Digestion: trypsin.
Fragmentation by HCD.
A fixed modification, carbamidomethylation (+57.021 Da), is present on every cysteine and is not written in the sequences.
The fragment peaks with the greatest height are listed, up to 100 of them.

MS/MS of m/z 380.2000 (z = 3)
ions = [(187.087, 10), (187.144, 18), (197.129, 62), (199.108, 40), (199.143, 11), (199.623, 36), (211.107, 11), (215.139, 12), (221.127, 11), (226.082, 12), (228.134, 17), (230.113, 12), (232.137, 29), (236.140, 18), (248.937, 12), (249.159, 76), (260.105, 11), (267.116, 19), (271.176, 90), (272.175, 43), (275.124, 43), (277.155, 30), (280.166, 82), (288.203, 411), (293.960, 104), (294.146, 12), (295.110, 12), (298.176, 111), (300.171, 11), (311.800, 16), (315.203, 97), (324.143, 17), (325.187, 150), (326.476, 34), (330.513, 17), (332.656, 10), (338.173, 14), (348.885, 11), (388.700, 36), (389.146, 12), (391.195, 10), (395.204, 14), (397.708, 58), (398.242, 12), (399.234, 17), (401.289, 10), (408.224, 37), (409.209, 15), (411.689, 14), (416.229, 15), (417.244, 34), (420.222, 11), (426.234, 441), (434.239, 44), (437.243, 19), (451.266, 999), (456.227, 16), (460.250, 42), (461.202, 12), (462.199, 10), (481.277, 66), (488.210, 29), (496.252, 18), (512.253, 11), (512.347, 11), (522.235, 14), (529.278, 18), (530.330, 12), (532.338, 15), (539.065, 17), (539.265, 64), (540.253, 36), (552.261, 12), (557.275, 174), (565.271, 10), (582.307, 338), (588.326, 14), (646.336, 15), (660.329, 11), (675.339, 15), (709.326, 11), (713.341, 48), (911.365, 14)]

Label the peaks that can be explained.
int PV	197.129
b2	199.108
int VQ	228.134
int YL-CO	249.159
int QM	260.105
int MY-CO	267.116
y2-NH3	271.176
int YL	277.155
b3-H2O	280.166
y2	288.203
int MY	295.110
b3	298.176
int PVQ	325.187
a4	398.242
b4-H2O	408.224
b4-NH3	409.209
b4	426.234
y3-NH3	434.239
y3	451.266
int PVQM	456.227
a5	529.278
b5-H2O	539.265
b5-NH3	540.253
b5	557.275
y4	582.307
y5	713.341

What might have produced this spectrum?
TPVQMMYLR
ID confidence: near certain